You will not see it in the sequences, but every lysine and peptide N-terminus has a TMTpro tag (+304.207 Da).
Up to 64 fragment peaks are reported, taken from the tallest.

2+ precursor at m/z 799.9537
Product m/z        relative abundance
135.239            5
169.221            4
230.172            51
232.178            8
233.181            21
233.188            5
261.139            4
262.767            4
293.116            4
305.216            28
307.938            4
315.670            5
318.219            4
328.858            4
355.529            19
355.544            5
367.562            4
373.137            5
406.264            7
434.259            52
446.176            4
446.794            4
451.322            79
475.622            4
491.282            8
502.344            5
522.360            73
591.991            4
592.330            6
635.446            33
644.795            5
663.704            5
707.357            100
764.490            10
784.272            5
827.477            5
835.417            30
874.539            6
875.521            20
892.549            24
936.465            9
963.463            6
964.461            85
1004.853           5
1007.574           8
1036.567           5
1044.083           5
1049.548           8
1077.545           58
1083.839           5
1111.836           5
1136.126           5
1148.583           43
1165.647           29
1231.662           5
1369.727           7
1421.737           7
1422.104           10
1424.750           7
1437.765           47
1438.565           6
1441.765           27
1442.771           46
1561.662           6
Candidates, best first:
1. EGTDQELAK, probability 99%
Modifications: only the fixed ones
Error: +7.5 ppm
Bonds covered: 8 of 8
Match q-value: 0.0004
Protein: Nuclear mitotic apparatus protein 1 (Numa1, E9Q7G0)
Species: Mus musculus
Neutral mass: 1597.893 Da
Fragment ions: {"b4": 707.36, "b6": 964.46, "y1": 451.32, "y2": 522.36, "b7": 1077.55, "b1": 434.26, "b8": 1148.58, "y3": 635.45, "b5": 835.42, "y8": 1165.65, "cleaved tag": 305.22, "y5": 892.55, "y5-NH3": 875.52, "y4": 764.49, "a6": 936.47, "b2": 491.28, "a7": 1049.55, "y6": 1007.57, "a1": 406.26, "b3": 592.33, "y5-H2O": 874.54, "int(DQE)": 373.14}

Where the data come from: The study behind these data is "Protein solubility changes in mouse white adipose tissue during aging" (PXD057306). The origin of the sample is Mus musculus. Enzyme used for proteolysis: trypsin. Spectra were acquired by HCD fragmentation; the instrument was Q Exactive HF.